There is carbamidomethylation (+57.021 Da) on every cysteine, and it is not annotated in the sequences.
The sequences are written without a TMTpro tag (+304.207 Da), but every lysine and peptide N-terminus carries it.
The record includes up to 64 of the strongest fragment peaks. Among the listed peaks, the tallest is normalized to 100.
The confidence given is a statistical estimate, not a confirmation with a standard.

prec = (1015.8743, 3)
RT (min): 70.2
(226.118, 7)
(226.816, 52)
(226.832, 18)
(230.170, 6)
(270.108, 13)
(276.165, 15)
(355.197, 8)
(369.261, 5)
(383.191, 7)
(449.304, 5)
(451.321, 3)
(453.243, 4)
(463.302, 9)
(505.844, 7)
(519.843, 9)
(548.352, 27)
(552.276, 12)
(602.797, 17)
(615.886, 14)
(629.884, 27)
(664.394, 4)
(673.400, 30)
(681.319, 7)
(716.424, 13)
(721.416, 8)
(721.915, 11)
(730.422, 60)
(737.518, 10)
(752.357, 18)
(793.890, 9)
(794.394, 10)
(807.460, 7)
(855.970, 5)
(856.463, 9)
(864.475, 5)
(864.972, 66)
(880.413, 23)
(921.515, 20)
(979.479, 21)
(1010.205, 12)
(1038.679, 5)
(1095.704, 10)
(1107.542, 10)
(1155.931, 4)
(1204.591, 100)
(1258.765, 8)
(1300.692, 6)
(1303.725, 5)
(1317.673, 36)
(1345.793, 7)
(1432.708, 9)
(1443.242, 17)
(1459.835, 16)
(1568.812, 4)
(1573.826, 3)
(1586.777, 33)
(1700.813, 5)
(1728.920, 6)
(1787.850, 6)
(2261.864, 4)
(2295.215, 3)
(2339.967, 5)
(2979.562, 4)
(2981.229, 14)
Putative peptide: KTSLGYSNPGDLPQVQAEFETR
Est. probability: 0.99
PTMs: only the fixed ones | Calculated mass: 3044.6064 Da | Precursor error: -1.8 ppm | Intensity explained: 78% | Backbone bonds with an ion: 17 of 21 | Source protein: Outer membrane efflux protein (tolC, Q6MP65) | Residues: 225-246 | Taxon: Bdellovibrio bacteriovorus | Neutral mass: 3044.601 Da | Residues whose order the peaks leave open: T2-S3, P9-G10, F19-E20, T21-R22
Annotated peaks:
1204.591 → y10+
864.972 → b11++
730.422 → b8++
1317.673 → y11+
1586.777 → y14+
673.400 → b7++
629.884 → b6++
548.352 → b5++
880.413 → y7+
979.479 → y8+
921.515 → b12++
752.357 → y6+
602.797 → y10++
1459.835 → b8+
276.165 → y2+
270.108 → int(PGD)
552.276 → y4+
1010.205 → precursor-NH3+++
721.915 → b8-NH3++
737.518 → b1+
1107.542 → y9+
794.394 → y14++ isotope
1095.704 → b5+
519.843 → b4++
793.890 → y14++
463.302 → b3++
856.463 → b11-NH3++
1432.708 → y12+
1258.765 → b6+
721.416 → b8-H2O++
383.191 → int(PGDL)
226.118 → int(PQ)
807.460 → b10++
681.319 → y5+
1345.793 → b7+
1787.850 → y16+
1728.920 → b11+
1038.679 → b4+
855.970 → b11-H2O++
1700.813 → y15+
369.261 → b1++
453.243 → int(PQVQ)
664.394 → b7-H2O++

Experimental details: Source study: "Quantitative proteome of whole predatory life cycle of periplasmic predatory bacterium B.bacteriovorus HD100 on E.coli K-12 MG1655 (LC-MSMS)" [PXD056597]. In terms of species, the sample is from Bdellovibrio bacteriovorus HD100. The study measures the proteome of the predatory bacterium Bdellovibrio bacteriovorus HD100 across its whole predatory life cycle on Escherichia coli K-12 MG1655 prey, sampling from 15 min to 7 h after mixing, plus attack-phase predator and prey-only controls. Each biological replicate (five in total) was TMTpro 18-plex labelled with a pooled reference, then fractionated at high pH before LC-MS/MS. Experimental condition: strain: HD100 and K-12 MG1655; material: cell pellet; genotype: wild type; medium: Ca/HEPES buffer. The protease used was trypsin. The measurements were made on Orbitrap Fusion Lumos.